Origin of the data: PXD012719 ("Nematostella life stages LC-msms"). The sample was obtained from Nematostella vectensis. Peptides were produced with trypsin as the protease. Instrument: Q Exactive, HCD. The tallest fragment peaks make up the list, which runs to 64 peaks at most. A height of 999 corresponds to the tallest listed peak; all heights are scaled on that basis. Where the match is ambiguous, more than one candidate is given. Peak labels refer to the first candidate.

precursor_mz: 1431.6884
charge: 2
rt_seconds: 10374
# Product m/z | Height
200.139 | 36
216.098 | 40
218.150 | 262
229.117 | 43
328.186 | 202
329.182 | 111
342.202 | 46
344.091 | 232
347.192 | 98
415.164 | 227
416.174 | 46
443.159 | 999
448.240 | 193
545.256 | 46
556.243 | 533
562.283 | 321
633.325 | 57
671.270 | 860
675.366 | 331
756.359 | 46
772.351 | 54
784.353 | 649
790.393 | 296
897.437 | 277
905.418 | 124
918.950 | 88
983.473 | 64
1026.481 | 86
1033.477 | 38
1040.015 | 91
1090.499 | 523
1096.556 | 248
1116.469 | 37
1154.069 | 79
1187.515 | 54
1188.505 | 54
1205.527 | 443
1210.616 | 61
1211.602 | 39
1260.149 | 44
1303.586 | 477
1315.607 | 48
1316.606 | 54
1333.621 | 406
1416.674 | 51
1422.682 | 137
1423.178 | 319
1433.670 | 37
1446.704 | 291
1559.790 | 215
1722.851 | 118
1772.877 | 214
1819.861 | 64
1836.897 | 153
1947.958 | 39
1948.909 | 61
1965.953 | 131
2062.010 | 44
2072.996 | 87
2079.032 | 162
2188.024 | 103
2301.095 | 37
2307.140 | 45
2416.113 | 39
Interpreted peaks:
y2 +AK	218.150
y3 +E	347.192
y4 +T	448.240
y5 +N	562.283
y6 +I	675.366
y7 +D	790.393
y8 +D	905.418
y9 +Q	1033.477
y10 +G	1090.499
y11 +D	1205.527
y12 +K	1333.621
y13 +L	1446.704
y14 +L	1559.790
y15 +Y	1722.851
y16 +N	1836.897
y16++	918.950
y17 +E	1965.953
y17++	983.473
y18 +L	2079.032
y18++	1040.015
y19++ +I	1096.556
y20 +D	2307.140
y20++	1154.069
y21++ +L	1210.616
y22++ +V	1260.149
b3 +C[Pyro-carbamidomethyl]AE	344.091
b4 +V	443.159
b5 +L	556.243
b6 +D	671.270
b7 +I	784.353
b8 +L	897.437
b9 +E	1026.481
b11 +NY	1303.586
b12 +L	1416.674
b15 +LKD	1772.877
b18 +GQD	2072.996
b19 +D	2188.024
b20 +I	2301.095
y2-H2O	200.139
y3-H2O	329.182
y5-NH3	545.256
y11-H2O	1187.515
y11-NH3	1188.505
y12-H2O	1315.607
y12-NH3	1316.606
y16-NH3	1819.861
y17-NH3	1948.909
y18-NH3	2062.010
a4	415.164
a7	756.359
precursor-H2O++	1422.682
precursor-NH3++	1423.178
internal NT	216.098
internal EV	229.117
internal VLD	328.186
internal EVL	342.202
internal NTEA	416.174
Top hit: C[Pyro-carbamidomethyl]AEVLDILENYLLKDGQDDINTEAK, 0.70